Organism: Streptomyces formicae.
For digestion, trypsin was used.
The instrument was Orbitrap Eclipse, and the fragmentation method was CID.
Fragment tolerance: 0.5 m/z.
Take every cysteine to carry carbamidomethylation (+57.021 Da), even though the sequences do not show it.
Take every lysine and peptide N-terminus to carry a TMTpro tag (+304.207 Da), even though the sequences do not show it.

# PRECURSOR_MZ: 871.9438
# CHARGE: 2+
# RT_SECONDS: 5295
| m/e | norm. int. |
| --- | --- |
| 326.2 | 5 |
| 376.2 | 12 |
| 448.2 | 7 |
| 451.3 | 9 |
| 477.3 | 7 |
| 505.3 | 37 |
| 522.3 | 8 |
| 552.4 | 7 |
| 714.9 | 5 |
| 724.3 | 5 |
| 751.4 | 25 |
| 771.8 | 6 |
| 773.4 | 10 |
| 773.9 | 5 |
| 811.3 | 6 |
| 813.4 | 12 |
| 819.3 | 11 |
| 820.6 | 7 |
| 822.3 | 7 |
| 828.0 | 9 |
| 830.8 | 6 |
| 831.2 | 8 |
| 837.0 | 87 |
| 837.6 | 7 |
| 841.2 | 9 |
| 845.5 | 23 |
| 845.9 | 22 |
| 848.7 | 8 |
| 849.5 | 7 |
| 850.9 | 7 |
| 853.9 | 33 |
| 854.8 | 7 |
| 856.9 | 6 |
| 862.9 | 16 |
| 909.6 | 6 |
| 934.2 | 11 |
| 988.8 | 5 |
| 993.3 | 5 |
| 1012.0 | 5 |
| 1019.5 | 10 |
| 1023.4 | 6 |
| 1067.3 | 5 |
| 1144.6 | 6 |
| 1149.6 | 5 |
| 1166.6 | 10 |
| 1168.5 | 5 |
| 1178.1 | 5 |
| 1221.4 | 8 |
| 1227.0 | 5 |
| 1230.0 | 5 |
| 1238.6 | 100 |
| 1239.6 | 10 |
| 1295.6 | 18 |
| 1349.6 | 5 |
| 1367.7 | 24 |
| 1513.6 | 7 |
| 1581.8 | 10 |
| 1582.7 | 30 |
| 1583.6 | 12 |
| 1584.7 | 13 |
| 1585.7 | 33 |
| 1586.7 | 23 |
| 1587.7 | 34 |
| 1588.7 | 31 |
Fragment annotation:
| m/z | ion |
|---|---|
| 448.2 | y3 |
| 724.3 | y5 |
| 1238.6 | y10 |
| 1367.7 | y11 |
| 376.2 | b1 |
| 505.3 | b2 |
| 773.4 | b5 |
| 1019.5 | b7 |
| 1166.6 | b8 |
| 1295.6 | b9 |
| 1349.6 | y11-H2O |
| 1149.6 | b8-NH3 |
| 477.3 | a2 |
| 862.9 | precursor-H2O^2 |
| 1239.6 | y10 isotope |
Proposed peptides:
- AEPGNVFFEWSR (0.99)
Mods: only the fixed ones
Chemical formula: C75[13C]7H116N18[15N]2O22
Monoisotopic mass: 1741.8749 Da
Precursor error: -1.0 ppm
Matched intensity: 31%
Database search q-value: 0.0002
Taxon: Streptomyces formicae
Neutral mass: 1741.873 Da